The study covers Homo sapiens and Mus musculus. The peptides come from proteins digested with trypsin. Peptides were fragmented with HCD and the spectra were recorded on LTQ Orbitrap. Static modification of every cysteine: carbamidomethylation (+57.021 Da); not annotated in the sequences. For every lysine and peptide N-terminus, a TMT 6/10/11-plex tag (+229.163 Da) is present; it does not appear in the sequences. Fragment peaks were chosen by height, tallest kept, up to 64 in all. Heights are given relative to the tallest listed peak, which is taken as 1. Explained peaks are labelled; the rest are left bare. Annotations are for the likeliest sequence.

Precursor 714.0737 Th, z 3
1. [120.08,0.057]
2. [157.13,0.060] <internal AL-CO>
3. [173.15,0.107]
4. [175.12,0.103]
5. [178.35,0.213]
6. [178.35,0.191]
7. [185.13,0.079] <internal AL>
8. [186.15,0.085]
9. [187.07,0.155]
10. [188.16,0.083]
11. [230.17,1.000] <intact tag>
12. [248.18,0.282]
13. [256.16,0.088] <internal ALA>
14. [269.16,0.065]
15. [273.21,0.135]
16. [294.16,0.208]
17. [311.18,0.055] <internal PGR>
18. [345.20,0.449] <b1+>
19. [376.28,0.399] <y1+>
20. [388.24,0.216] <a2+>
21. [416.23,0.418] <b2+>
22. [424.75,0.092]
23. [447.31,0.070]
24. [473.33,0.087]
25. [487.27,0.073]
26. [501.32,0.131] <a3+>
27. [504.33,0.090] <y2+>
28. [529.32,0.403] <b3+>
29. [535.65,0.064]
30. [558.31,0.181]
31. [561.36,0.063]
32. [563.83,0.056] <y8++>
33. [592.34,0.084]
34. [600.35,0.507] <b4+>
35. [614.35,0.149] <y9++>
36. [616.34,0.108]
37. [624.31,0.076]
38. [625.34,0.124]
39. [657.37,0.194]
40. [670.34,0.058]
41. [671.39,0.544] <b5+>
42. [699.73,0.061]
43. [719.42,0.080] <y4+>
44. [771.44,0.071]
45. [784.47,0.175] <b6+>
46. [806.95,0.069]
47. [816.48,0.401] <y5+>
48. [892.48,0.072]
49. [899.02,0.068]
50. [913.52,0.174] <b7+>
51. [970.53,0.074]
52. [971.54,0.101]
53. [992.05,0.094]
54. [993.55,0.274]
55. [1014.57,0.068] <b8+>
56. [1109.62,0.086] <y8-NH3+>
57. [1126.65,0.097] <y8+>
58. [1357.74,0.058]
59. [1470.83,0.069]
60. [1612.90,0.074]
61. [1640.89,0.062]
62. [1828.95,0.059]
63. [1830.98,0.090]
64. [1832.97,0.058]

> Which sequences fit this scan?
DALAALETPGRPSQQK
Certainty: 0.99